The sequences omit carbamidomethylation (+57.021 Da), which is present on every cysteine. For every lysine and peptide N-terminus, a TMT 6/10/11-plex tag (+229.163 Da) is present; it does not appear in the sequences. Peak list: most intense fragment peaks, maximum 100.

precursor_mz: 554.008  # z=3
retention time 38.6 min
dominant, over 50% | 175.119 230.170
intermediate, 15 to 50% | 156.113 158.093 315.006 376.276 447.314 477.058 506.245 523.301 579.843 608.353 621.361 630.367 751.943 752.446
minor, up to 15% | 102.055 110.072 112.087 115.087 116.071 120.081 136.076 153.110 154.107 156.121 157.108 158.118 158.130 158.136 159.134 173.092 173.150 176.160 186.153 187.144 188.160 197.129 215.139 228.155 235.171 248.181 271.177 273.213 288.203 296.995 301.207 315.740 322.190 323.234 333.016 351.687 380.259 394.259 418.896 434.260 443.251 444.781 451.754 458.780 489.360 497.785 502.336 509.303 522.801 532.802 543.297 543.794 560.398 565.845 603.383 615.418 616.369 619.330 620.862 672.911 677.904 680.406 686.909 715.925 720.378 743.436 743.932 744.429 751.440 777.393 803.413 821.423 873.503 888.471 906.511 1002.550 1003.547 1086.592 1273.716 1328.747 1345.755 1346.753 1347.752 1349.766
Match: AKEEELTLLR
How sure: 0.99
Next best: none found
Molecular formula: C68[13C]8H132N16[15N]2O22
Calculated mass: 1658.9973 Da
Intensity explained: 46%
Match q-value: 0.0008
Measured neutral mass: 1659.002 Da
Assigned peaks: immonium E 102.055 | immonium R-NH3 112.087 | y1-H2O 157.108 | y1-NH3 158.093 | y1 175.119 | whole tag 230.170 | y2-NH3 271.177 | a1 273.213 | y2 288.203 | b1 301.207 | b3++ 394.259 | b4++ 458.780 | y4 502.336 | b5++ 523.301 | b6++ 579.843 | y5 615.418 | b7-H2O++ 621.361 | b7++ 630.367 | b8-H2O++ 677.904 | y9++ 680.406 | b8++ 686.909 | y7 873.503 | y8 1002.550 | y8 isotope 1003.547

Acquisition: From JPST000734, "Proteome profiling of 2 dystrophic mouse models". The sample was taken from Mus musculus. Conditions of this sample: strain: C57BL/6 background; material: tibialis anterior muscle; health: mixed: healthy and Duchenne muscular dystrophy models; time: 16 weeks of age; multiplexed genotypes: wild type, mdx, mdx52 (3 mice each); fraction: IEF fraction 70. The proteins were cleaved with trypsin. Instrument and fragmentation method: Q Exactive, HCD.